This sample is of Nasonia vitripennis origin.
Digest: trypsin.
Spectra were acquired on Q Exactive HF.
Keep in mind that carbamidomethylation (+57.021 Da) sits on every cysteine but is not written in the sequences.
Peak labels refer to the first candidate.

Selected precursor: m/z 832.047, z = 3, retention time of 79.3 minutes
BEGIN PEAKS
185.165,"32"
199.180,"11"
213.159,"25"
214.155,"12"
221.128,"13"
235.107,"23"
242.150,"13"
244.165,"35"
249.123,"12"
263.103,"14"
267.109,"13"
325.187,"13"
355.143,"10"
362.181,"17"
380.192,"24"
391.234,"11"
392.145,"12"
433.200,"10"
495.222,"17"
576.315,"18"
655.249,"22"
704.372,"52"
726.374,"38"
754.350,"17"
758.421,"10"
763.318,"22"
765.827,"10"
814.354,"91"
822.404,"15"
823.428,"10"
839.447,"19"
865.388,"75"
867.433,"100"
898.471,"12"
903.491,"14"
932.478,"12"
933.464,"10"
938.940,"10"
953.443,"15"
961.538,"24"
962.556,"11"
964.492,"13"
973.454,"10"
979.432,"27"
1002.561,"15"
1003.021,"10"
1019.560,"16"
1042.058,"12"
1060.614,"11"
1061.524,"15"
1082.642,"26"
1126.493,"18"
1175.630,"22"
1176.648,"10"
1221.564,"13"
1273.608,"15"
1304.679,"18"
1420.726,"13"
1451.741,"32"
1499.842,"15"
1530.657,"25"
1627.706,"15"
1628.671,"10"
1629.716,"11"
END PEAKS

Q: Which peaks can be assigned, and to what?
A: [(495.222, "y4+"), (655.249, "y5+"), (865.388, "y7+"), (433.200, "y7++"), (979.432, "y8+"), (1126.493, "y9+"), (1530.657, "y12+"), (765.827, "y12++"), (1627.706, "y13+"), (814.354, "y13++"), (267.109, "b2+"), (380.192, "b3+"), (576.315, "b5+"), (704.372, "b6+"), (867.433, "b7+"), (964.492, "b8+"), (1061.524, "b9+"), (1221.564, "b10+"), (362.181, "b3-H2O+"), (325.187, "int PVQ"), (355.143, "int PPC"), (763.318, "int PPCFFN")]

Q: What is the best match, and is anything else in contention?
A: HELPVQYPPCFFNPLCTCSK
Conf.: 99%

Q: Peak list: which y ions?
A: y4, y5, y7, y8, y9, y12 and y13.

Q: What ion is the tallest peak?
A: Identity of m/z 867.433: b7+ - the first 7 residues (HELPVQY), charge 1+.